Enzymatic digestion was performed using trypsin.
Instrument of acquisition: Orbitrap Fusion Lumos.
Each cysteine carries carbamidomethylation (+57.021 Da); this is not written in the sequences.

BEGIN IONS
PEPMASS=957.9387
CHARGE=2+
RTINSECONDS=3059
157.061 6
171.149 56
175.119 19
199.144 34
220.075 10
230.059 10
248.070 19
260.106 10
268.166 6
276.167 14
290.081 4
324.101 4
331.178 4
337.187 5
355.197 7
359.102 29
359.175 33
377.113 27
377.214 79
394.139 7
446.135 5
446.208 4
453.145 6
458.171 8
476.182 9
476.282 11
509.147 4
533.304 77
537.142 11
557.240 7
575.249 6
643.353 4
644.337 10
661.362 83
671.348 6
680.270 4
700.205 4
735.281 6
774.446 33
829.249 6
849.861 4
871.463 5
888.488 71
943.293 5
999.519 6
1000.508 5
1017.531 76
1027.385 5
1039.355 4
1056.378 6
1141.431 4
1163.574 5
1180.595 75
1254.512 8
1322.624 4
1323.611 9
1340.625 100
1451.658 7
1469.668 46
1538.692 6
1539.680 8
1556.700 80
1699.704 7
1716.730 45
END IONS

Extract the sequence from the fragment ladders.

The uncharged mass of the precursor at m/z 957.9387 (2+) is 1913.863 Da.

y-ion series, C-terminus onward, starting at 19.018 (water plus a proton):
y1 175.119: +156.101 = R
y2 276.167: +101.048 = T
y3 377.214: +101.047 = T
y4 476.282: +99.068 = V
y5 533.304: +57.022 = G
y6 661.362: +128.058 = Q
y7 774.446: +113.084 = L/I
y8 888.488: +114.042 = N
y9 1017.531: +129.043 = E
y10 1180.595: +163.064 = Y
y11 1340.625: +160.030 = C(+57.02)
y12 1469.668: +129.043 = E
y13 1556.700: +87.032 = S
y14 1716.730: +160.030 = C(+57.02)
Difference between MH+ and the last y ion: 198.14 = a mass that would fit V + V

From the N-terminus, the b series, with one proton (1.007) as its origin:
b2 199.144: +198.137 = a mass that would fit V + V
b3 359.175: +160.031 = C(+57.02)
b4 446.208: +87.033 = S
b5 575.249: +129.041 = E
b6 735.281: +160.032 = C(+57.02)
b8 1027.385: +292.104 = a mass that would fit E + Y
b9 1141.431: +114.046 = N
b10 1254.512: +113.081 = L/I

Sequence with mass gaps: [gap 198.137]CSECYENLQGVTTR. Leu and Ile weigh the same, so both are written L.

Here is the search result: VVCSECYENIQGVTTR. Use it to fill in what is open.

VV accounts for the 198.137 gap (calc. 198.137).
Whole peptide: calculated 1913.861 Da, measured 1913.863.

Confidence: secure, 99%
Ion assignments: 171.149 a2; 175.119 y1; 199.144 b2; 220.075 int. CS-CO; 230.059 int. CS-H2O; 248.070 int. CS; 260.106 int. VC; 276.167 y2; 290.081 int. EC; 324.101 int. CY; 331.178 a3; 359.102 int. CSE-H2O; 359.175 b3; 377.113 int. CSE; 377.214 y3; 446.208 b4; 453.145 int. ECY; 476.182 int. VCSE; 476.282 y4; 533.304 y5; 537.142 int. CSEC; 557.240 b5-H2O; 575.249 b5; 643.353 y6-H2O; 644.337 y6-NH3; 661.362 y6; 735.281 b6; 774.446 y7; 849.861 y14-H2O^2; 871.463 y8-NH3; 888.488 y8; 999.519 y9-H2O; 1000.508 y9-NH3; 1017.531 y9; 1027.385 b8; 1141.431 b9; 1163.574 y10-NH3; 1180.595 y10; 1254.512 b10; 1322.624 y11-H2O; 1340.625 y11; 1451.658 y12-H2O; 1469.668 y12; 1539.680 y13-NH3; 1556.700 y13; 1699.704 y14-NH3; 1716.730 y14